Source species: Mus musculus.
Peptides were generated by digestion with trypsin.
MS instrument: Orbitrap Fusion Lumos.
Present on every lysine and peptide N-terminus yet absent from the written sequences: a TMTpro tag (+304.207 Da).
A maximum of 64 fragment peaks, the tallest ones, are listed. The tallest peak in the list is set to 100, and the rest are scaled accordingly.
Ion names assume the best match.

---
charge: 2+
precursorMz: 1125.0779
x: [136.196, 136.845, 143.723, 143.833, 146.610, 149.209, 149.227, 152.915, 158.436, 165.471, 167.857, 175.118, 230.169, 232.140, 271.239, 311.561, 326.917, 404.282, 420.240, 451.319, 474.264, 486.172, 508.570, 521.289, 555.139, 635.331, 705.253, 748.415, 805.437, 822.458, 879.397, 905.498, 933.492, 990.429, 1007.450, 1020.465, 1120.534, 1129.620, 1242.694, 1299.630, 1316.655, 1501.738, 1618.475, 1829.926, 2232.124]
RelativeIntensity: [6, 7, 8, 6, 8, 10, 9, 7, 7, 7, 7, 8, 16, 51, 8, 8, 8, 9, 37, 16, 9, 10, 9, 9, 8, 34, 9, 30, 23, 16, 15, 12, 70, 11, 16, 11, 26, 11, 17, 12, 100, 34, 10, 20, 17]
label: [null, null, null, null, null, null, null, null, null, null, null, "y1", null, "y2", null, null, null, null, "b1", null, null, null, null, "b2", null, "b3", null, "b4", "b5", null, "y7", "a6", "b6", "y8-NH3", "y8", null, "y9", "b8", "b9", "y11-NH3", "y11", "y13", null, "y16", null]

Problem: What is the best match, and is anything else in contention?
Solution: DTNLGQPVIQQFEQDGR
Conf.: confident